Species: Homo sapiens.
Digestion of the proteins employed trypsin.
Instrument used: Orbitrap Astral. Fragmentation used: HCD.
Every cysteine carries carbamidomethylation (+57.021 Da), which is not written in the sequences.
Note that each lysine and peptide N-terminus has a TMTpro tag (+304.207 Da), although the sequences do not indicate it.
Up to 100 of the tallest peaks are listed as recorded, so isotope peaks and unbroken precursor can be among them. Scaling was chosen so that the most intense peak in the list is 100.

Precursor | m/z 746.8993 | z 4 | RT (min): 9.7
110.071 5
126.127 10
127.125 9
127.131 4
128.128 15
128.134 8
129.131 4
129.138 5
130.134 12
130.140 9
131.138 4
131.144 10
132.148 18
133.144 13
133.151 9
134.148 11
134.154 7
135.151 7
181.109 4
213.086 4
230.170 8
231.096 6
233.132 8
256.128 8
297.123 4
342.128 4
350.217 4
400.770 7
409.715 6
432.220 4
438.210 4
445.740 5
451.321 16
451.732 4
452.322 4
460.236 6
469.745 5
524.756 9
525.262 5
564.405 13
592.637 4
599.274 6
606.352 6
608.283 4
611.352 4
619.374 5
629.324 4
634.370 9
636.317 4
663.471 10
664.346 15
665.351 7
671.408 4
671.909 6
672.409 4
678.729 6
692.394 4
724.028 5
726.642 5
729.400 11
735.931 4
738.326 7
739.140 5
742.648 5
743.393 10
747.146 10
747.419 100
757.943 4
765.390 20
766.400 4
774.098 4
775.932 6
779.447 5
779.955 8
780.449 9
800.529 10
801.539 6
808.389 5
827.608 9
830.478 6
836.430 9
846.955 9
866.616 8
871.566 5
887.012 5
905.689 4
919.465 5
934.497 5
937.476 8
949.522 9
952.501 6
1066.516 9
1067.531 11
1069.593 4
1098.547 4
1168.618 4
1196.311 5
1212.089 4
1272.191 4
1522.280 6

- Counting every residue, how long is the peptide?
  It has 21 residues.

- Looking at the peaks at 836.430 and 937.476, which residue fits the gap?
  The interval measures 101.046 and matches threonine (T), residue mass 101.048.

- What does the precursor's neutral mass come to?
  2983.568 Da, calculated as (m/z − 1.00728) × 4.

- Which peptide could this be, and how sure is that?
  TEETATEM(ox)LTSELQTQAHVIK (99%)

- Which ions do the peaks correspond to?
  imm(H)	110.071
tag reporter	126.127
tag reporter	127.125
tag reporter	127.131
tag reporter	128.128
tag reporter	128.134
tag reporter	129.131
tag reporter	129.138
tag reporter	130.134
tag reporter	130.140
tag reporter	131.138
tag reporter	131.144
tag reporter	132.148
tag reporter	133.144
tag reporter	133.151
tag reporter	134.148
tag reporter	134.154
tag reporter	135.151
internal HVI	350.217
y4^2	400.770
internal TQAH	438.210
y1	451.321
y1 isotope	452.322
y2	564.405
y8-17^2	606.352
y3	663.471
b3	664.346
b3 isotope	665.351
y9^2	671.408
y9^2 isotope	671.909
y9^2 2nd isotope	672.409
y10^2	735.931
precursor-17^4	742.648
b4	765.390
b4 isotope	766.400
y11^2	779.447
y11^2 isotope	779.955
y4	800.529
y4 isotope	801.539
b5	836.430
y5	871.566
b6-18	919.465
b6	937.476
b7	1066.516

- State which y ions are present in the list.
  y1, y2, y3, y4, y5, y9, y10 and y11.